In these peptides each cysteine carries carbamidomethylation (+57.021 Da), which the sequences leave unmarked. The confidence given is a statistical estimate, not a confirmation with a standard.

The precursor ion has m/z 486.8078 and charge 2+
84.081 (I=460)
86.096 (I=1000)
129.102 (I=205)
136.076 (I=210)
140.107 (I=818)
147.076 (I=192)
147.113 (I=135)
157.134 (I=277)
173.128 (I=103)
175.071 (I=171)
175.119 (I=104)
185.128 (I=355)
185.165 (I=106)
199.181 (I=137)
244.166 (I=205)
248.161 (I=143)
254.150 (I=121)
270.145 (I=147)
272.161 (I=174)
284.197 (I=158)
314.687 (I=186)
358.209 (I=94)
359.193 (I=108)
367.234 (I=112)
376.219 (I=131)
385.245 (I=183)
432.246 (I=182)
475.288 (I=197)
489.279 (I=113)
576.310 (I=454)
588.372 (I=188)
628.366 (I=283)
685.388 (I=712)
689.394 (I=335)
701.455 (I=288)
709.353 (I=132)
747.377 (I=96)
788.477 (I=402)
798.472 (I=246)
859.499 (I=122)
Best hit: K(+56.03)SLLVQTK
Estimated confidence: 0.55
Lower-ranked matches: (+56.03)-KSLLVQTK (0.35)
Species: Homo sapiens
Annotated peaks (first sequence):
84.081 (I=460) Imm-K-NH3
86.096 (I=1000) Imm-L/I
129.102 (I=205) y1-H2O
136.076 (I=210) unknown
140.107 (I=818) unknown
147.076 (I=192) unknown
147.113 (I=135) y1
157.134 (I=277) a1
173.128 (I=103) unknown
175.071 (I=171) unknown
175.119 (I=104) unknown
185.128 (I=355) unknown
185.165 (I=106) unknown
199.181 (I=137) unknown
244.166 (I=205) a2
248.161 (I=143) y2
254.150 (I=121) b2-H2O
270.145 (I=147) unknown
272.161 (I=174) b2
284.197 (I=158) unknown
314.687 (I=186) unknown
358.209 (I=94) y3-H2O
359.193 (I=108) y3-NH3
367.234 (I=112) b3-H2O
376.219 (I=131) y3
385.245 (I=183) b3
432.246 (I=182) unknown
475.288 (I=197) y4
489.279 (I=113) unknown
576.310 (I=454) unknown
588.372 (I=188) y5
628.366 (I=283) unknown
685.388 (I=712) unknown
689.394 (I=335) unknown
701.455 (I=288) y6
709.353 (I=132) unknown
747.377 (I=96) unknown
788.477 (I=402) unknown
798.472 (I=246) unknown
859.499 (I=122) unknown

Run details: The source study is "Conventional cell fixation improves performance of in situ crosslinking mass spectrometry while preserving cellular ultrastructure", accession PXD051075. Species in the dataset: Escherichia coli and Homo sapiens. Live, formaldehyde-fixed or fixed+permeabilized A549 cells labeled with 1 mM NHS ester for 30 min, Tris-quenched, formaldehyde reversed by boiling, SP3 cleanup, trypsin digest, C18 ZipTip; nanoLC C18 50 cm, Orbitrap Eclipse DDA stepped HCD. Sample details: strain: A549; material: cells; treatment: 4% formaldehyde fixation; dose: 1 mM labeling reagent; time: 30 min labeling; medium: Ham's F-12K with 10% FBS. Protease used: trypsin. Fragment spectra were generated by HCD and measured on Orbitrap Eclipse.